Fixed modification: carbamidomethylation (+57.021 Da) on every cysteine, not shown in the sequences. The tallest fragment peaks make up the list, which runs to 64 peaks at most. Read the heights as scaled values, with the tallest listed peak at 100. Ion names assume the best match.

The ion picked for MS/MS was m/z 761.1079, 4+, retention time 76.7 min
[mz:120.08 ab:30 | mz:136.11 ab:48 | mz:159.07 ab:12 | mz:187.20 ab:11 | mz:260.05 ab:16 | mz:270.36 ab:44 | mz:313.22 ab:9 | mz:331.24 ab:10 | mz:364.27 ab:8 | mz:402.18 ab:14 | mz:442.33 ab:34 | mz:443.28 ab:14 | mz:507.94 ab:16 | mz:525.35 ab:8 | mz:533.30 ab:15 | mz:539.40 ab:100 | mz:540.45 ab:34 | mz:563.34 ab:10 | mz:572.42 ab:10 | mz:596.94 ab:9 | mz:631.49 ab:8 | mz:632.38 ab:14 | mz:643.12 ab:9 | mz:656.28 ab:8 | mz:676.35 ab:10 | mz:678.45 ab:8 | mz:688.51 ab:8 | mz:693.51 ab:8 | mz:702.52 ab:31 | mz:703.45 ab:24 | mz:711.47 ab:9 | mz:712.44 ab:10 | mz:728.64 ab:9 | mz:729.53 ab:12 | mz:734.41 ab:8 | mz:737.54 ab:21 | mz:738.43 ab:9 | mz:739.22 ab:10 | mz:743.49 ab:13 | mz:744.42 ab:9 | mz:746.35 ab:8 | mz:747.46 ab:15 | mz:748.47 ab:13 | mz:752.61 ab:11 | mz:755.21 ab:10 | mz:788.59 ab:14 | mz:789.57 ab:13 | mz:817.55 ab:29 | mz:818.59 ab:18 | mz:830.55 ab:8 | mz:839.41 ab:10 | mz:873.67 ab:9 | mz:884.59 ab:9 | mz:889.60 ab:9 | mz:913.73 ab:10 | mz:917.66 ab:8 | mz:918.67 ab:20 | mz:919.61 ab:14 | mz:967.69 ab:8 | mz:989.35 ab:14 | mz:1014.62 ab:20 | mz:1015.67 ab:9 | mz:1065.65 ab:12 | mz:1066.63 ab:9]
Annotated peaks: y5 = 539.40, immonium Y = 136.11, y5^2 = 270.36, y4 = 442.33, y5 13C = 540.45, y6 = 702.52, immonium F = 120.08, y7 = 817.55, y16^2 or y8 = 918.67, y7 13C = 818.59, b6 = 533.30, b7 = 632.38, b19^2 = 989.35, b5 = 402.18, y4 13C = 443.28, y9 = 1065.65, b4 = 331.24, b16^2 = 839.41, b4-H2O = 313.22, y9 13C = 1066.63, b8 = 746.35, b16-H2O^2 = 830.55
Likeliest peptide: SGDAAMVNM[+15.9949]EPSKPM[+15.9949]VVEAFTDYPPLGR (prob. 75%); alternatively SGDAAM[+15.9949]VNM[+15.9949]EPSKPMVVEAFTDYPPLGR (prob. 15%); alternatively SGDAAM[+15.9949]VNMEPSKPM[+15.9949]VVEAFTDYPPLGR (prob. 10%)
The fragments leave the site open.
Source protein: Elongation factor 1-alpha (TGME49_286420, A0A125YKL3); Taxon: Toxoplasma gondii

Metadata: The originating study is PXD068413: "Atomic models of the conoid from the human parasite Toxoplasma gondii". The sample was taken from Toxoplasma gondii. The protease used was trypsin. Acquisition was done on Orbitrap Eclipse. MS2 resolution: low (0.5 m/z tolerance).